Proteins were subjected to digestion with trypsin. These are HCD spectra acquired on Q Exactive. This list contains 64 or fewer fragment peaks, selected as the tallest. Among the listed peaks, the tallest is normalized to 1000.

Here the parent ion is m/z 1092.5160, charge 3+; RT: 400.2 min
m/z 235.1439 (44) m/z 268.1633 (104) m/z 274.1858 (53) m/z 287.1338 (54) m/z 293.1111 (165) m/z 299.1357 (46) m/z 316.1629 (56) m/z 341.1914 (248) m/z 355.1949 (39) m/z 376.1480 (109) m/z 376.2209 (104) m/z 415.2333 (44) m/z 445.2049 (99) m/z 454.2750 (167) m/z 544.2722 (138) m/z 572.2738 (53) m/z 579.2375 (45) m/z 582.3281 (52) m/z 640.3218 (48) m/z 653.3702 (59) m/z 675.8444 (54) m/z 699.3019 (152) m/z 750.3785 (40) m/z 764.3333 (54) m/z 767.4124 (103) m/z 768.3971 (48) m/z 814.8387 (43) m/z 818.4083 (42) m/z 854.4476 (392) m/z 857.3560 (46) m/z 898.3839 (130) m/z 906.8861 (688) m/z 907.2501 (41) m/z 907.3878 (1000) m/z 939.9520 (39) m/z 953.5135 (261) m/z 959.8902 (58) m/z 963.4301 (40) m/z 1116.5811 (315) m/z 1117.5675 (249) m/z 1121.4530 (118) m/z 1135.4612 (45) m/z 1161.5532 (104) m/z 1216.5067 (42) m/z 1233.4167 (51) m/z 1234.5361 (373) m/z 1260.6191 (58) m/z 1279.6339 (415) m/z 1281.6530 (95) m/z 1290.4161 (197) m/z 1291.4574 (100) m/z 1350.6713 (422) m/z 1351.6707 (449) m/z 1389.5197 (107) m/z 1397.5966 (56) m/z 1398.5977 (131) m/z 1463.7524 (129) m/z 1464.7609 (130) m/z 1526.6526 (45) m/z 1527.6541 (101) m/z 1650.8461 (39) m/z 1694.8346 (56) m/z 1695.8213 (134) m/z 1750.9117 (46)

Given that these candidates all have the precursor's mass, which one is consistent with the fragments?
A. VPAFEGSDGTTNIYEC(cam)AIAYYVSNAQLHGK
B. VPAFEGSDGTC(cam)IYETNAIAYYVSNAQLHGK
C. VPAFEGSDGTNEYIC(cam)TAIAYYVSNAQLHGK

Final answer: B, VPAFEGSDGTC(cam)IYETNAIAYYVSNAQLHGK. Series b and y, matched ions: 17 for A, 20 for B and 16 for C.

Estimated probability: 0.98
Fragment matches: 268.1633 -> b_3 | 287.1338 -> internal-TNA | 293.1111 -> internal-YE | 316.1629 -> internal-PAF | 341.1914 -> y_3 | 415.2333 -> b_4 | 445.2049 -> internal-PAFE | 454.2750 -> y_4 | 544.2722 -> b_5 | 582.3281 -> y_5 | 640.3218 -> y_11++ | 653.3702 -> y_6 | 675.8444 -> y_12++ | 750.3785 -> y_7-NH3 | 767.4124 -> y_7 | 854.4476 -> y_8 | 953.5135 -> y_9 | 1116.5811 -> y_10 | 1121.4530 -> b_11 | 1234.5361 -> b_12 | 1279.6339 -> y_11 | 1350.6713 -> y_12 | 1351.6707 -> y_12 13C | 1397.5966 -> b_13 | 1463.7524 -> y_13 | 1464.7609 -> y_13 13C | 1526.6526 -> b_14